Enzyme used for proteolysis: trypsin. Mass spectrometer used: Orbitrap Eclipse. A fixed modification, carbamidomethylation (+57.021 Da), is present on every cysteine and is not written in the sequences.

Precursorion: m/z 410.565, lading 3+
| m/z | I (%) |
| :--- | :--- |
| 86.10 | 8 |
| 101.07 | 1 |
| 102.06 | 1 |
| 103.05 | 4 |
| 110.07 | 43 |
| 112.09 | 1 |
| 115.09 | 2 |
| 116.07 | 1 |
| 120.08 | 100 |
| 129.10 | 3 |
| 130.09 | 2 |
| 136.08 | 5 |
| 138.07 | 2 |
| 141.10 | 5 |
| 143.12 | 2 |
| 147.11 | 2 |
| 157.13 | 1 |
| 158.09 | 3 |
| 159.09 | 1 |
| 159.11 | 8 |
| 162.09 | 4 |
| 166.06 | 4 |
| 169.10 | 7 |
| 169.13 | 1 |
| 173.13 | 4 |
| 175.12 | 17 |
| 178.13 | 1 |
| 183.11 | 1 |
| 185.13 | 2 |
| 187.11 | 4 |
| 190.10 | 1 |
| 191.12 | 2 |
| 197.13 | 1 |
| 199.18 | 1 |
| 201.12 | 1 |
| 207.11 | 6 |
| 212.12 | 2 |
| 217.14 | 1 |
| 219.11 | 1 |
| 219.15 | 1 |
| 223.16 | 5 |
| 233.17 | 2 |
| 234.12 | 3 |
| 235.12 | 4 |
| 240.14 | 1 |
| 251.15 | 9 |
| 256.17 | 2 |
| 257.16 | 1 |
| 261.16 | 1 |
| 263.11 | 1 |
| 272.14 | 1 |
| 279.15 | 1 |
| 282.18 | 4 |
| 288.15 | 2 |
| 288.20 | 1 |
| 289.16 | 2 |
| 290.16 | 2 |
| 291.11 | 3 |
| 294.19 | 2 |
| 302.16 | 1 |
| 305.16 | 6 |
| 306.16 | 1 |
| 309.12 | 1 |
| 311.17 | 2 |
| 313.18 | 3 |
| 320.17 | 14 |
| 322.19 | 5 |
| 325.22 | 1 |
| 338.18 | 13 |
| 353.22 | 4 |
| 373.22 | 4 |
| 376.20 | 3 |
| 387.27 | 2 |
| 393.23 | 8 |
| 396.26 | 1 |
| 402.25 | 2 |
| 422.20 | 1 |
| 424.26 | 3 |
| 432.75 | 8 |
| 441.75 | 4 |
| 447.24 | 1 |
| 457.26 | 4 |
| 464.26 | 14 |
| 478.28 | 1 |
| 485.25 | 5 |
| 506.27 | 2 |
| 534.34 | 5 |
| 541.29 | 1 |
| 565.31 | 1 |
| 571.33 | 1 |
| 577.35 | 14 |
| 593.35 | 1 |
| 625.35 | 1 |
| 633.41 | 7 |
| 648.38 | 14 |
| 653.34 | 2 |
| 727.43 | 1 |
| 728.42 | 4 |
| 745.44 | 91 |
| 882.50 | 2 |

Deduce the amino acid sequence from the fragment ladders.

The precursor is at m/z 410.565, its charge is 3+, and its neutral mass is 1228.673 Da.

Starting from water plus a proton (19.018), the y series reads from the C-terminus:
y1 175.12: +156.10 = R
y2 322.19: +147.07 = F
y3 393.23: +71.04 = A
y4 464.26: +71.03 = A
y5 577.35: +113.09 = L/I
y6 648.38: +71.03 = A
y7 745.44: +97.06 = P
y8 882.50: +137.06 = H
Subtract the last y ion from the whole peptide (MH+): 347.18 = a gap (residues unknown)

Reading the b ions from the N-terminus, with a proton (1.007) as the start:
b? 485.25: +484.24 = a gap (residues unknown)
b? 653.34: +168.09 = a gap, perhaps A + P

The steps fix (347.18 Da)HPALAAFR, where a mass stands for residues that they leave open. Read L as L or I.

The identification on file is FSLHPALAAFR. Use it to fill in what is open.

347.18: FSL, 347.185 by calculation
The peptide's calculated mass is 1228.672 Da.

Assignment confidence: very strong, 99%
Interpreted peaks:
y1 175.12
y2 322.19
y3 393.23
y4 464.26
y5 577.35
y6 648.38
y7 745.44
y7 2+ 373.22
y8 882.50
y8 2+ 441.75
b4 485.25
b6 653.34
y1-NH3 158.09
y2-NH3 305.16
y3-NH3 376.20
y4-NH3 447.24
y7-NH3 728.42
b4-H2O 2+ 234.12
a2 207.11
a4 457.26
a6 625.35
int PA-CO 141.10
int AL-CO 157.13
int PA 169.10
int SL-CO 173.13
int SL-H2O 183.11
int AL 185.13
int AF-CO 191.12
int SL 201.12
int AF 219.11
int LH-CO 223.16
int HP 235.12
int LH 251.15
int ALA 256.17
int PAL 282.18
int HPA 306.16
int SLH-H2O 320.17
int SLH 338.18
int PALA 353.22
int PALAA 424.26
int PALAAF 571.33
imm(L/I) 86.10
imm(H) 110.07
imm(R-NH3) 112.09
imm(F) 120.08